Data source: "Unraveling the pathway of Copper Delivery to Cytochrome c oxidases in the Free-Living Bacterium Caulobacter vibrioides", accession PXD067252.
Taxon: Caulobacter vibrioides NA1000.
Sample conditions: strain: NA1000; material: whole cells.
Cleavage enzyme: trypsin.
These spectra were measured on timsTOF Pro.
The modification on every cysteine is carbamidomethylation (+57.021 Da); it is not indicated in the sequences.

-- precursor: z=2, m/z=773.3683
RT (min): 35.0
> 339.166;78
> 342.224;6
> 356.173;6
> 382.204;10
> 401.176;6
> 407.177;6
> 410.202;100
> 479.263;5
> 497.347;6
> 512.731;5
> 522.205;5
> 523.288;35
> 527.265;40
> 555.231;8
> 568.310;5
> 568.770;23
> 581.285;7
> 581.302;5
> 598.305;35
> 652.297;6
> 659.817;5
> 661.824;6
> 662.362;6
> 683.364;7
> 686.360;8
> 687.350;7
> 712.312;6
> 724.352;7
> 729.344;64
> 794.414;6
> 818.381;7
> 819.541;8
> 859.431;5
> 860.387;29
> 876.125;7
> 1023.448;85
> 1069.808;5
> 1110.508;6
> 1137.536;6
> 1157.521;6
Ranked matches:
#1 (pyro)-EINAIYMMAHSGAR - 75%
Fragment annotation:
410.202	b4
1023.448	y9
339.166	b3
729.344	y7
527.265	y5
598.305	y6
523.288	b5
860.387	y8
568.770	y10^2
712.312	y7-NH3
356.173	y7-H2O^2